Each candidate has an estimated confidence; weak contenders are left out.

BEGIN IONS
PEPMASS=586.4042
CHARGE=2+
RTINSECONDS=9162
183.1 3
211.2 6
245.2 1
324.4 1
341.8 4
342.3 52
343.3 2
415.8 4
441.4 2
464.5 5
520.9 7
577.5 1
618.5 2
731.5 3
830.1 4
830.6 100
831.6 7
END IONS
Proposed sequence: (tmtpro)-TLVLVPLL
Reliability: high
Mass error: +2.2 ppm
Backbone bonds with an ion: 4 of 7
Cleavage: one end was not made by the enzyme
Fragment matches:
ion	m/z
y2+	245.2
y3-H2O+	324.4
y3+	342.3
y4+	441.4
b3+	618.5
b4+	731.5
b5+	830.6
b5+ iso1	831.6

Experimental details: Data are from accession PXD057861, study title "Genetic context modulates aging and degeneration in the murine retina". Sample: Mus musculus. Sample conditions: material: retina; mixed conditions: nine mouse strains at 4, 12 and 18 months, both sexes, plus pooled carrier channel. Digested with trypsin. Acquisition details: instrument Orbitrap Eclipse, fragmentation CID. Fragment tolerance: 0.5 m/z.